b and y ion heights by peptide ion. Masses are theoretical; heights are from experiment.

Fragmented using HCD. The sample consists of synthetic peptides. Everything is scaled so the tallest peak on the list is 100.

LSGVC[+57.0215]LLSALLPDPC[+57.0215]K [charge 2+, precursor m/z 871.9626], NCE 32
-----
    147.113  5 "y1"
    201.123  6 "b2"
    258.145  11 "b3"
    307.143  8 "y2"
    357.213  6 "b4"
    404.196  100 "y3"
    517.244  12 "b5"
    519.223  5 "y4"
    616.276  84 "y5"
    630.328  10 "b6"
    729.360  25 "y6"
    743.412  4 "b7"
    842.444  16 "y7"
    901.481  7 "b9"
    913.481  17 "y8"
    1000.513  47 "y9"
    1014.565  2 "b10"
    1113.597  31 "y10"
    1226.681  15 "y11"
    1386.712  21 "y12"
    1542.802  3 "y14"
    1629.834  1 "y15"
-----

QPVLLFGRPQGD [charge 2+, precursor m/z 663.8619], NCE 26
-----
    134.045  1 "y1"
    191.066  1 "y2"
    226.119  4 "b2"
    325.187  5 "b3"
    416.178  11 "y4"
    438.271  2 "b4"
    445.230  3 "y8^2+"
    501.772  3 "y9^2+"
    551.355  1 "b5"
    572.279  4 "y5"
    599.833  3 "y11^2+"
    629.300  46 "y6"
    776.369  100 "y7"
    889.453  49 "y8"
    911.546  1 "b8"
    1002.537  17 "y9"
    1101.605  17 "y10"
-----

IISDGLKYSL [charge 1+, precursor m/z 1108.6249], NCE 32
-----
    227.175  17 "b2"
    486.256  100 "b5"
    510.292  73 "y4"
    599.340  35 "b6"
    623.376  9 "y5"
    680.398  28 "y6"
    795.425  7 "y7"
    882.457  24 "y8"
    890.498  84 "b8"
    977.530  44 "b9"
    995.541  16 "y9"
-----

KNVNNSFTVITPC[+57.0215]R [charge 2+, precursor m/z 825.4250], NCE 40
-----
    175.119  77 "y1"
    243.145  30 "b2"
    335.150  9 "y2"
    342.214  30 "b3"
    432.202  100 "y3"
    456.257  8 "b4"
    533.250  52 "y4"
    646.334  43 "y5"
    745.403  38 "y6"
    846.450  55 "y7"
    993.519  38 "y8"
    1080.551  42 "y9"
    1194.594  30 "y10"
    1308.636  29 "y11"
    1407.705  13 "y12"
-----

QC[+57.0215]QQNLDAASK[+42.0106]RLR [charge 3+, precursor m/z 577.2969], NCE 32
-----
    175.119  29 "y1"
    289.096  14 "b2"
    351.224  4 "y5^2+"
    386.743  8 "y6^2+"
    417.155  5 "b3"
    422.262  100 "y7^2+"
    479.775  41 "y8^2+"
    536.317  32 "y9^2+"
    593.339  81 "y10^2+"
    657.368  60 "y11^2+"
    721.397  76 "y12^2+"
    801.412  27 "y13^2+"
-----

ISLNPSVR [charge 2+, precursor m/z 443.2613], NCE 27
-----
    175.119  6 "y1"
    201.123  37 "b2"
    229.640  6 "y4^2+"
    274.187  1 "y2"
    286.661  3 "y5^2+"
    314.207  2 "b3"
    343.203  3 "y6^2+"
    361.219  3 "y3"
    386.719  2 "y7^2+"
    428.250  6 "b4"
    458.272  100 "y4"
    572.315  58 "y5"
    685.399  62 "y6"
    772.431  76 "y7"
-----

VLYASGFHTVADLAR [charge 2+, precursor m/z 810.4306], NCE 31
-----
    175.119  15 "y1"
    213.160  42 "b2"
    246.156  4 "y2"
    359.240  33 "y3"
    376.223  23 "b3"
    441.743  12 "y8^2+"
    447.260  6 "b4"
    474.267  8 "y4"
    515.277  5 "y9^2+"
    543.788  11 "y10^2+"
    545.304  17 "y5"
    587.304  29 "y11^2+"
    591.314  2 "b6"
    622.823  37 "y12^2+"
    644.373  17 "y6"
    704.354  100 "y13^2+"
    738.382  2 "b7"
    745.420  39 "y7"
    760.896  27 "y14^2+"
    875.441  9 "b8"
    882.479  49 "y8"
    976.489  5 "b9"
    1029.548  16 "y9"
    1075.557  4 "b10"
    1086.569  40 "y10"
    1146.594  2 "b11"
    1173.601  51 "y11"
    1244.638  36 "y12"
    1261.621  11 "b12"
    1374.705  2 "b13"
    1407.702  24 "y13"
    1445.742  1 "b14"
-----

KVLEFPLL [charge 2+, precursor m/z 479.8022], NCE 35
-----
    132.102  34 "y1"
    228.171  1 "b2"
    245.186  8 "y2"
    341.255  3 "b3"
    342.239  11 "y3"
    357.713  2 "b6^2+"
    470.297  12 "b4"
    489.307  3 "y4"
    617.366  100 "b5"
    714.419  6 "b6"
    827.503  11 "b7"
-----

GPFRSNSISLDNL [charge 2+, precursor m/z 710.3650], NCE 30
-----
    132.102  3 "y1"
    155.081  5 "b2"
    246.145  34 "y2"
    361.172  15 "y3"
    373.683  4 "b7^2+"
    458.251  10 "b4"
    473.741  15 "b9^2+"
    530.283  5 "b10^2+"
    545.283  6 "b5"
    561.288  7 "y5"
    587.796  21 "b11^2+"
    644.818  5 "b12^2+"
    659.326  14 "b6"
    746.358  26 "b7"
    859.442  100 "b8"
    946.474  45 "b9"
    1059.558  36 "b10"
    1174.585  57 "b11"
    1288.628  6 "b12"
-----

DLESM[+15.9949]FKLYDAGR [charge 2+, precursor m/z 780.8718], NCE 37
-----
    175.119  19 "y1"
    229.118  47 "b2"
    232.140  7 "y2"
    303.178  100 "y3"
    358.161  21 "b3"
    411.727  6 "y7^2+"
    418.204  21 "y4"
    445.193  9 "b4"
    485.261  3 "y8^2+"
    558.779  4 "y9^2+"
    581.268  49 "y5"
    592.228  2 "b5"
    602.295  6 "y10^2+"
    666.816  2 "y11^2+"
    694.352  82 "y6"
    723.358  2 "y12^2+"
    822.447  49 "y7"
    969.515  48 "y8"
    980.476  2 "b8"
    1116.551  1 "y9"
    1203.583  4 "y10"
    1332.625  2 "y11"
-----

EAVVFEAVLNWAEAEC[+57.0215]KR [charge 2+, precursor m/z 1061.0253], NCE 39
-----
    175.119  39 "y1"
    201.087  100 "b2"
    300.155  82 "b3"
    303.214  6 "y2"
    399.224  19 "b4"
    463.245  23 "y3"
    546.292  10 "b5"
    592.287  8 "y4"
    663.324  37 "y5"
    675.335  6 "b6"
    746.372  8 "b7"
    792.367  15 "y6"
    845.440  3 "b8"
    863.404  30 "y7"
    1049.483  25 "y8"
    1163.526  45 "y9"
    1276.610  51 "y10"
    1375.679  26 "y11"
    1446.716  31 "y12"
    1575.758  19 "y13"
    1722.827  18 "y14"
-----

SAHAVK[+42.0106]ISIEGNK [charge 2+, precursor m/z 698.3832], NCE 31
-----
    147.113  8 "y1"
    296.135  60 "b3"
    318.177  34 "y3"
    367.172  47 "b4"
    447.220  19 "y4"
    466.241  17 "b5"
    619.349  100 "y11^2+"
    636.346  28 "b6"
    647.336  30 "y6"
    654.867  7 "y12^2+"
    749.430  22 "b7"
    760.420  27 "y7"
    836.462  10 "b8"
    930.525  49 "y8"
    1029.594  55 "y9"
    1078.589  7 "b10"
    1100.631  67 "y10"
-----

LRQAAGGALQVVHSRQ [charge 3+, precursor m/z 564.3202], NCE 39
-----
    147.076  4 "y1"
    264.138  17 "y4^2+"
    270.192  3 "b2"
    299.177  2 "b6^2+"
    303.178  4 "y2"
    313.672  6 "y5^2+"
    327.688  4 "b7^2+"
    363.206  10 "y6^2+"
    390.210  23 "y3"
    398.251  2 "b3"
    419.748  3 "b9^2+"
    427.236  2 "y7^2+"
    469.288  2 "b4"
    483.778  3 "y8^2+"
    527.268  47 "y4"
    540.325  3 "b5"
    597.347  8 "b6"
    626.337  46 "y5"
    654.368  26 "b7"
    725.405  100 "y6"
    838.489  23 "b9"
    853.464  16 "y7"
    966.548  16 "y8"
    1065.616  3 "b11"
    1164.685  1 "b12"
-----